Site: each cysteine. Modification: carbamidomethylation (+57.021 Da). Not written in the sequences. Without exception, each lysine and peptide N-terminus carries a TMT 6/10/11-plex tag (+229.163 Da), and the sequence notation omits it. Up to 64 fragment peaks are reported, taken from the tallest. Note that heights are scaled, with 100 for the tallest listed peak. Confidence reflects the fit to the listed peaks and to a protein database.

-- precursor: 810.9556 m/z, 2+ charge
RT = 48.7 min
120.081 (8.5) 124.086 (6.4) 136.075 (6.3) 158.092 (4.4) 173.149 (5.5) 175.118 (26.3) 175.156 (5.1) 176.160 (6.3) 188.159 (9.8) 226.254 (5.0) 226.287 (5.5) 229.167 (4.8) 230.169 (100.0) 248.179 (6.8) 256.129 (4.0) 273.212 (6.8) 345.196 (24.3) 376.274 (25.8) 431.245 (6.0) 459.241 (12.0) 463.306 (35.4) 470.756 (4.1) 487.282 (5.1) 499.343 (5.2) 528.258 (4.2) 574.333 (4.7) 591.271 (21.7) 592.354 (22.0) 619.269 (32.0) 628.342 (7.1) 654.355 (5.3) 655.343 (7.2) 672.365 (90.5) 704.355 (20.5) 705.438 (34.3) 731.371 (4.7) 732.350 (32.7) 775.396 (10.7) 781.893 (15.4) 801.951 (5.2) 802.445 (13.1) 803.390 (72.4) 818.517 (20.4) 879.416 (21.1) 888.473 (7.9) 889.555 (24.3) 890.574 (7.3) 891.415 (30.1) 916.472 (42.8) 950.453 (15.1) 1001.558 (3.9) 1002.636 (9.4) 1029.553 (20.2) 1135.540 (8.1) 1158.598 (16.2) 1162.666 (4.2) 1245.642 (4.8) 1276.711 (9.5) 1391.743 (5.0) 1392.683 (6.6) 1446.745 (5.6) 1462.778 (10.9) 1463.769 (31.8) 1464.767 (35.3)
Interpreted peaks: 376.274 y1, 463.306 y2, 592.354 y3, 705.438 y4, 818.517 y5, 889.555 y6, 1002.636 y7, 1162.666 y8, 1276.711 y9, 345.196 b1, 459.241 b2, 619.269 b3, 732.350 b4, 803.390 b5, 916.472 b6, 1029.553 b7, 1158.598 b8, 1245.642 b9, 574.333 y3-H2O, 431.245 a2, 591.271 a3, 704.355 a4, 775.396 a5, 888.473 a6, 1001.558 a7, 801.951 prec-H2O++, 802.445 prec-NH3++, 230.169 tag ion
Candidates: {"DNCLAILESK": "99%"}
Modifications: only the fixed ones
Share of listed intensity explained: 59%
Bonds covered: 9 of 9
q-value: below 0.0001
Stretches of unproven order: none

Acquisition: This sample is of Homo sapiens origin. The proteins underwent trypsin digestion. Fragmentation was carried out by HCD, with Orbitrap Fusion as the instrument.